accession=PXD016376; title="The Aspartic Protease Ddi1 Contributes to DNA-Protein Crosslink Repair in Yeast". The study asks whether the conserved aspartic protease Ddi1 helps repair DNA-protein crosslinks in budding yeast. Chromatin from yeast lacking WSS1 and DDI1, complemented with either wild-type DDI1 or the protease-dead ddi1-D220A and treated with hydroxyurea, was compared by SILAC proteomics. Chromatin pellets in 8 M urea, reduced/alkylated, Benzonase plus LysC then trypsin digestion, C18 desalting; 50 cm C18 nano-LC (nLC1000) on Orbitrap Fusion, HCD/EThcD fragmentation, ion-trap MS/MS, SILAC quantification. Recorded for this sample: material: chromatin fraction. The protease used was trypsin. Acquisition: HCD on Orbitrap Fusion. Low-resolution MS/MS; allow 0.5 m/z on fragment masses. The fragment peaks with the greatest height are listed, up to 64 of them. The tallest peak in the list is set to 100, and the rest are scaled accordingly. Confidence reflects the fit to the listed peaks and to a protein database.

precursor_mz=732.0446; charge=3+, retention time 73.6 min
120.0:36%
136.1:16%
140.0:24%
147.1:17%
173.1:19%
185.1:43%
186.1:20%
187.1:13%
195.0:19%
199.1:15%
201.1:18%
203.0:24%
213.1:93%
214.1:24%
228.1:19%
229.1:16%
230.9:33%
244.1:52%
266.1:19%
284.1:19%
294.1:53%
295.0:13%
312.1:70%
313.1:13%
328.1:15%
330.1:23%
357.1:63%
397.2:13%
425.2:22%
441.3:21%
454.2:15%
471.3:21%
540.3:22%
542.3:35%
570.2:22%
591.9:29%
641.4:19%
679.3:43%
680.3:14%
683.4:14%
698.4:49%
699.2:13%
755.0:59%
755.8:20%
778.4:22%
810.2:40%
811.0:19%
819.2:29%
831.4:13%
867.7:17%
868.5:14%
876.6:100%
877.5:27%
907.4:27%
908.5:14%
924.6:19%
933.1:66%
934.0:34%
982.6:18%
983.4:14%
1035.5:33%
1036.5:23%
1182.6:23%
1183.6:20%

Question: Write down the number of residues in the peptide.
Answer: Its length is 18 residues.

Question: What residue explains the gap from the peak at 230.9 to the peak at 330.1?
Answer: Taking the difference yields 99.2, in agreement with valine (V), residue mass 99.1.

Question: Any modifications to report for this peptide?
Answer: The answer is no.

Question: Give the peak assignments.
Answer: 876.6 (y14(2+)) | 312.1 (b3-H2O) | 933.1 (y15(2+)) | 755.0 (y12(2+)) | 294.1 (y2) | 698.4 (y11(2+)) | 679.3 (y5) | 120.0 (imm. F) | 542.3 (y4) | 230.9 (b2) | 1035.5 (y8) | 819.2 (y13(2+)) | 591.9 (y9(2+)) | 907.4 (y7) | 203.0 (a2) | 330.1 (b3) | 1036.5 (y8 13C) | 1182.6 (y9) | 425.2 (b4-H2O) | 778.4 (y6) | 540.3 (b5-H2O or y13-H2O(3+)) | 441.3 (y3) | 1183.6 (y9 13C) | 641.4 (y10(2+)) | 982.6 (y16(2+)) | 147.1 (y1) | 454.2 (y7(2+)) | 680.3 (y5 13C) | 908.5 (y7 13C)

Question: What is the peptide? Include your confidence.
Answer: ETVLDQINVFQEVHTFFK, 0.99

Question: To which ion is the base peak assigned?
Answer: You are looking at y14(2+) at m/z 876.6, which corresponds to the last 14 residues (DQINVFQEVHTFFK), charge 2+.

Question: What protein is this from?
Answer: Importin beta SMX1 (SXM1, Q04175), residues 892 to 909.

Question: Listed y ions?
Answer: y1, y2, y3, y4, y5, y6, y7, y8, y9, y10, y11, y12, y13, y14, y15 and y16.